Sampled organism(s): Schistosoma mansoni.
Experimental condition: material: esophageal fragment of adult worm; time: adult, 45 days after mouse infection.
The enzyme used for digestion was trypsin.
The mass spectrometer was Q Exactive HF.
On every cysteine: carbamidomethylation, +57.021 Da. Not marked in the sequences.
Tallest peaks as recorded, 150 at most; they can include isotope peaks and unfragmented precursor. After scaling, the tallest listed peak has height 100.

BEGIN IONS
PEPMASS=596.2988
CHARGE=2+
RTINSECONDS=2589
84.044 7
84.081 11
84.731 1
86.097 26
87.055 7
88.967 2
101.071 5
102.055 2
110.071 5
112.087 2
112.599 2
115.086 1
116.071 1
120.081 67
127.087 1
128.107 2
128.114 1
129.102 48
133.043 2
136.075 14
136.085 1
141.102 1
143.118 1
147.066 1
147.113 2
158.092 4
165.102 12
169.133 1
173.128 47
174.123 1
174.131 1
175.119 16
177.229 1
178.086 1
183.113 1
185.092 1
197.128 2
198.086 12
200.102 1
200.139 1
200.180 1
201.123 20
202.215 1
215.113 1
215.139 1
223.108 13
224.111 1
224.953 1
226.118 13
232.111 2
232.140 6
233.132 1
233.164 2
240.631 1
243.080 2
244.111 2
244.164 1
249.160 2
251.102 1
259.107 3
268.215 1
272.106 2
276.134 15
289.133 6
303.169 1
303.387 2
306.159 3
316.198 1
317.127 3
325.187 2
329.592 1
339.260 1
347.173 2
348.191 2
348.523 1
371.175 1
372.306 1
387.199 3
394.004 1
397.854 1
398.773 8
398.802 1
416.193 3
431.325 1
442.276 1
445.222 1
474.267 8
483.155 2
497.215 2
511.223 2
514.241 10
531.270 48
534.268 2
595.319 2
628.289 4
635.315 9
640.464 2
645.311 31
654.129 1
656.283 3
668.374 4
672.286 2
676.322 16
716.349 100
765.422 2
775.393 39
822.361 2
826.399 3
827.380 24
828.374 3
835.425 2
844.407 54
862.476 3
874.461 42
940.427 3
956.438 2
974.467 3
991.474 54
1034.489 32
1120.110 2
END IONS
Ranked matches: {"SLFQANPQMR": 0.99}
Intensity explained: 58% | Bond coverage: 7 of 9 | Protein: Ubiquilin 1,2, putative (G4M0X2) | Location: 157-166 | Precursor neutral mass: 1190.583 Da | Residues whose order the peaks leave open: S1-L2, P7-Q8
Fragment ions: 84.04 is imm Q-NH3, 86.10 is imm L/I, 87.06 is imm N, 101.07 is imm Q, 112.09 is imm R-NH3, 120.08 is imm F, 158.09 is y1-NH3, 173.13 is a2, 174.13 is a2 13C, 175.12 is y1, 183.11 is b2-H2O, 200.10 is internal QA, 201.12 is b2, 226.12 is internal PQ, 276.13 is internal FQ, 289.13 is y2-NH3, 306.16 is y2, 347.17 is internal FQA, 348.19 is b3, 514.24 is y4-NH3, 531.27 is y4, 628.29 is y5-NH3, 645.31 is y5, 716.35 is y6, 827.38 is y7-NH3, 844.41 is y7, 991.47 is y8